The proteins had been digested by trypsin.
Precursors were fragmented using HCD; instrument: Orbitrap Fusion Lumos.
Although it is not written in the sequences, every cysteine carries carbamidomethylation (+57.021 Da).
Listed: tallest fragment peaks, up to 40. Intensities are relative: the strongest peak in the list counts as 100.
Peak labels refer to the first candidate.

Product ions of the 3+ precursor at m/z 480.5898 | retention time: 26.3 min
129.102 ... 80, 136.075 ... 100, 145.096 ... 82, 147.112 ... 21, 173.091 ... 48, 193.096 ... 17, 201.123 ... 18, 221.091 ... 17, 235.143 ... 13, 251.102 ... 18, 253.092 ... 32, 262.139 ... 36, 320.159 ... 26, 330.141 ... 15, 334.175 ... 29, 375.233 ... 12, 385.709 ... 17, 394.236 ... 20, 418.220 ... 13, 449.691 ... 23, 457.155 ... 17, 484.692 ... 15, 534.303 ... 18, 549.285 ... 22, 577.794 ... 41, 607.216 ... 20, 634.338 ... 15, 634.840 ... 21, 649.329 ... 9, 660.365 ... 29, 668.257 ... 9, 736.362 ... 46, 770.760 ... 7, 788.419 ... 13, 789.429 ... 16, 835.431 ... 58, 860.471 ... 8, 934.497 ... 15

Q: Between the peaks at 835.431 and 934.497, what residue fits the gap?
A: They sit 99.066 apart, and that matches valine (V) (residue mass 99.068).

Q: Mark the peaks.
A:
136.075  imm(Y)
145.096  a2
129.102  y1-H2O
835.431  y7
173.091  b2
736.362  y6
577.794  y10²⁺
334.175  int(IGY)
320.159  int(GYV)
549.285  y9²⁺
634.840  y11²⁺ isotope
147.112  y1
534.303  y4
193.096  int(GY-CO)
221.091  int(GY)
634.338  y11²⁺
934.497  y8
418.220  y7²⁺
649.329  y5

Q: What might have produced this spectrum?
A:
1) TAIGYVVSDKMQK, probability 99%

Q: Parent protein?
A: Small ribosomal subunit protein uS17 (rpsQ, A0QSE0), residues 22 to 34.

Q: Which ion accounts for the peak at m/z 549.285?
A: The ion at m/z 549.285 is y9²⁺, corresponding to the last 9 residues (YVVSDKMQK), charge 2+.